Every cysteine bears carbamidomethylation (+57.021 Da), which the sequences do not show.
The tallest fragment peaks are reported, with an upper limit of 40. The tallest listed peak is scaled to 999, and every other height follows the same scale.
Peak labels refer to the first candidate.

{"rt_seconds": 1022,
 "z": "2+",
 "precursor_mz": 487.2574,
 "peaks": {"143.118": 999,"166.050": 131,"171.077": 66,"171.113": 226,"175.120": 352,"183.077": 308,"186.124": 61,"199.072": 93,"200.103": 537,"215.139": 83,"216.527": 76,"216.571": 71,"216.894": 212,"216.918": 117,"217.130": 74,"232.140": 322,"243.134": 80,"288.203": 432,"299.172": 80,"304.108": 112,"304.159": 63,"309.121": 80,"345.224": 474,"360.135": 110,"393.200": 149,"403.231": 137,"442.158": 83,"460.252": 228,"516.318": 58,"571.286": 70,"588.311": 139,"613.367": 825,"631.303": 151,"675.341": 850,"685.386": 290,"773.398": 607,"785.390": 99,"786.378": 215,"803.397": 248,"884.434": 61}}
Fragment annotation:
ion	m/z
a2	143.118
b2	171.113
y1	175.120
y2	232.140
b3	299.172
y3	345.224
y7-H2O²⁺	393.200
y4	460.252
y5-NH3	571.286
y5	588.311
y6	675.341
y7-H2O	785.390
y7-NH3	786.378
y7	803.397
Suggested sequence: GLQSQDLGR
ID confidence: 99%
PTMs: none
Molecular formula: C39H68N14O15
Monoisotopic mass: 972.4989 Da
Explained intensity: 48%
Order not shown by the fragments: G1-L2
Probable second peptide in the scan: AQCPIVER, charge 2, m/z 486.75; its peaks: b2 200.103, y2 304.159, b3 360.135, y3 403.231, y4 516.318, y5 613.367, y6 773.398

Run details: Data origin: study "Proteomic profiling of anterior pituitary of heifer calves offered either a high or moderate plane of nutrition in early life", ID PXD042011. Sample source (organism): Bos taurus. Sample conditions: material: anterior pituitary; time: 21 weeks of age. enzyme=trypsin. For these measurements the instrument was Q Exactive HF and fragmentation was done by HCD.